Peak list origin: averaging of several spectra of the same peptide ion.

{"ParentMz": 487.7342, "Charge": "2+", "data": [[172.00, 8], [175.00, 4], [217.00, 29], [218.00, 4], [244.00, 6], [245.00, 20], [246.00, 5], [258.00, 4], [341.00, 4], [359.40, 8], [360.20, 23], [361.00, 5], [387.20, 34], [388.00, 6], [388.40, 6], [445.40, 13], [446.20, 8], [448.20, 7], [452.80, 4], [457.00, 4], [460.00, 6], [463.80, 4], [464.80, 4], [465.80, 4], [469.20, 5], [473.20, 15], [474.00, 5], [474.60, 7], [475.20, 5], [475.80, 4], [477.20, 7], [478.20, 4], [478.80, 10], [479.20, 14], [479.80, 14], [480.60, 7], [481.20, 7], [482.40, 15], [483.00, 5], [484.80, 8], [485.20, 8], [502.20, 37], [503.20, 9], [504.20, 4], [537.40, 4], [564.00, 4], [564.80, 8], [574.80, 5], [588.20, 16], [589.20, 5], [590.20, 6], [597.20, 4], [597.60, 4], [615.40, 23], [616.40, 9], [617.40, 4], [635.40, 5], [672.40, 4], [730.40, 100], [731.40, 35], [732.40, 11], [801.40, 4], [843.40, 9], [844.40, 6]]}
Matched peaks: y1 (175.00), y3 (387.20), y4 (502.20), y5 (615.40), y6 (730.40), y7 (843.40), b2 (245.00), b3 (360.20), b4 (473.20), b5 (588.20), y4-NH3 (485.20), y5-H2O (597.20), a2 (217.00), prec-H2O(2+) (478.80), y4 M+1 (503.20), b5 M+1 (589.20), y5 M+1 (616.40), y6 M+1 (731.40), y7 M+1 (844.40)
First choice: MLDIDPDR
ID confidence: high, 99%
PTMs: none
Residues whose order the peaks leave open: P6-D7

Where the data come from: The material is from Danio rerio. Fragmentation was carried out by CID. MS2 resolution: low (0.5 m/z tolerance).